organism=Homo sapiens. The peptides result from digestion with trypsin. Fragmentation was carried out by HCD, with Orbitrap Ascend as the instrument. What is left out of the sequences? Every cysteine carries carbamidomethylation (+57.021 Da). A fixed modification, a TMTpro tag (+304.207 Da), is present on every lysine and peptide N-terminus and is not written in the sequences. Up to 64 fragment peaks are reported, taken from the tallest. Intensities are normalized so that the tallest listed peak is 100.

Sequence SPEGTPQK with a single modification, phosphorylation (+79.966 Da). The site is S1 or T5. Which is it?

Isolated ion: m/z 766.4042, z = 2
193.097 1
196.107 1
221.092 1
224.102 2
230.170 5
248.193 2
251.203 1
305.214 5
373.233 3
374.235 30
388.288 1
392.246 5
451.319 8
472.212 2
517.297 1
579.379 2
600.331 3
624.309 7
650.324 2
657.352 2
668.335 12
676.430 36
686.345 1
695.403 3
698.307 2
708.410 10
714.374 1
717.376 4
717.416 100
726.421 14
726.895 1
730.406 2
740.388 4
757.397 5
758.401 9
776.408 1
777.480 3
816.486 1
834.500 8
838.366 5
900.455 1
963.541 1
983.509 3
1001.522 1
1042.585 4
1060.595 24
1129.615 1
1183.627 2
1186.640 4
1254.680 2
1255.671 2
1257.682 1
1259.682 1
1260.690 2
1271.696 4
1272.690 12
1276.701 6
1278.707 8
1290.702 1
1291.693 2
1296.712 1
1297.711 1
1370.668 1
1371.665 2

The modification is on S1: S(ph)PEGTPQK. The observation of y4 at 777.480, y5 at 834.500 and y7 at 1060.595 is consistent with S1 and inconsistent with T5.

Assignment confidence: 99%
Assigned peaks: 305.214 is intact tag, 451.319 is y1, 472.212 is b1, 579.379 is y2, 600.331 is b3-H3PO4, 657.352 is b4-H3PO4, 676.430 is y3, 698.307 is b3, 717.416 is p-H3PO4++, 757.397 is p-H2O++, 758.401 is b5-H3PO4, 777.480 is y4, 816.486 is y5-H2O, 834.500 is y5, 838.366 is b5-H2O, 963.541 is y6, 983.509 is b7-H3PO4, 1042.585 is y7-H2O, 1060.595 is y7